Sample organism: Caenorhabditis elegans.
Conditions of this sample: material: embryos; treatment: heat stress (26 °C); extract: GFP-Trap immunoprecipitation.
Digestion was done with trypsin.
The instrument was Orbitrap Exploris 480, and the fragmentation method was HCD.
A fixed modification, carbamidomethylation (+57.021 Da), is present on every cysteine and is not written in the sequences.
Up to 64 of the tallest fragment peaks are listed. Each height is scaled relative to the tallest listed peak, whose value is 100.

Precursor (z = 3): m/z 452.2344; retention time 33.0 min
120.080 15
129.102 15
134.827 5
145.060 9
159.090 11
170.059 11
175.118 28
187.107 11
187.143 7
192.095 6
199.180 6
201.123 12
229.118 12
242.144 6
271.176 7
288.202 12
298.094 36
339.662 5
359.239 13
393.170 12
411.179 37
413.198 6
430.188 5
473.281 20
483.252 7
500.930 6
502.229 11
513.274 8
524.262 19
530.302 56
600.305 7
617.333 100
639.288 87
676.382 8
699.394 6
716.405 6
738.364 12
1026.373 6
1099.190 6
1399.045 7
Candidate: HCILDVSGNAIR
Posterior probability: 99%
Elemental formula: C56H95N19O18S
Theoretical neutral mass: 1353.6823 Da
Mass error: -0.7 ppm
Cleavages seen: 10 of 11
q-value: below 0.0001
Residues whose order the peaks leave open: H1-C2
Fragment assignments:
120.080 15 n/a
129.102 15 n/a
134.827 5 n/a
145.060 9 SG internal
159.090 11 n/a
170.059 11 n/a
175.118 28 y1+
187.107 11 VS internal
187.143 7 n/a
192.095 6 n/a
199.180 6 n/a
201.123 12 LD-CO internal
229.118 12 LD internal
242.144 6 n/a
271.176 7 y2-NH3+
288.202 12 y2+
298.094 36 b2+
339.662 5 n/a
359.239 13 y3+
393.170 12 b3-H2O+
411.179 37 b3+
413.198 6 b7++
430.188 5 n/a
473.281 20 y4+
483.252 7 n/a
500.930 6 n/a
502.229 11 CILD internal
513.274 8 y5-NH3+
524.262 19 b4+
530.302 56 y5+
600.305 7 y6-NH3+
617.333 100 y6+
639.288 87 b5+
676.382 8 n/a
699.394 6 n/a
716.405 6 y7+
738.364 12 b6+
1026.373 6 n/a
1099.190 6 n/a
1399.045 7 n/a